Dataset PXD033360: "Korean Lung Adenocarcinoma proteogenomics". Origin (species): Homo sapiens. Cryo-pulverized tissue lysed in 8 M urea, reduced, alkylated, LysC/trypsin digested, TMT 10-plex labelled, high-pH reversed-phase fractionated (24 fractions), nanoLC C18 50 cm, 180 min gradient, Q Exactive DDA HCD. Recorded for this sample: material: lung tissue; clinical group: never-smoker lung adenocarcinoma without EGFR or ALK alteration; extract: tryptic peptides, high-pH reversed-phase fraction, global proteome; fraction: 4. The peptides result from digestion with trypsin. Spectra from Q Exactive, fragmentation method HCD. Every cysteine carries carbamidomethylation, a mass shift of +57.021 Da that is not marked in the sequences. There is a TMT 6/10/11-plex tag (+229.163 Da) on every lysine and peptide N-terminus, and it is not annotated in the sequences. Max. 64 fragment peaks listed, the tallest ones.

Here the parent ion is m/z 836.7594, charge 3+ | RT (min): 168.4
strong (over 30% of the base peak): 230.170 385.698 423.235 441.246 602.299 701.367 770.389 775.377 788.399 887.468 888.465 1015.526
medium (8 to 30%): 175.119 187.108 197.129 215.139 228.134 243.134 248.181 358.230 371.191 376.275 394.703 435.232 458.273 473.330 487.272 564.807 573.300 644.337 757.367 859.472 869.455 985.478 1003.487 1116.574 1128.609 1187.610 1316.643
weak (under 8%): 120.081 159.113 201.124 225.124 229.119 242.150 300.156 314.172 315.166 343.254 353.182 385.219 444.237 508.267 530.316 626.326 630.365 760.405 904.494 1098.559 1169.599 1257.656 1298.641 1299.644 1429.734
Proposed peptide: QEDVSVQLEALDIM[+15.9949]ADMLSR
Conf.: 60%
Competing matches: QEDVSVQLEALDIMADM[+15.9949]LSR 35%
The fragments leave the site open.
Protein match: Cullin-associated NEDD8-dissociated protein 1 (CAND1, Q86VP6)
Neutral mass: 2507.256 Da
Peak labels for the first candidate: 159.113 is int. VS-CO, 175.119 is y1, 187.108 is int. VS, 201.124 is int. LS, 215.139 is int. LE-CO, 225.124 is int. LE-H2O, 228.134 is int. VQ, 229.119 is int. LD, 230.170 is cleaved tag, 242.150 is int. QL, 243.134 is int. LE, 300.156 is int. ALD, 314.172 is int. LEA, 315.166 is int. SVQ, 353.182 is int. QLE-H2O, 358.230 is b1, 371.191 is int. QLE, 487.272 is b2, 602.299 is b3, 701.367 is b4, 760.405 is a5, 770.389 is b5-H2O, 775.377 is y7-CH4SO, 788.399 is b5, 859.472 is a6, 869.455 is b6-H2O, 887.468 is b6, 888.465 is y8-CH4SO, 1003.487 is y9-CH4SO, 1015.526 is b7, 1116.574 is y10-CH4SO, 1128.609 is b8, 1187.610 is y11-CH4SO, 1257.656 is b9, 1429.734 is y13-CH4SO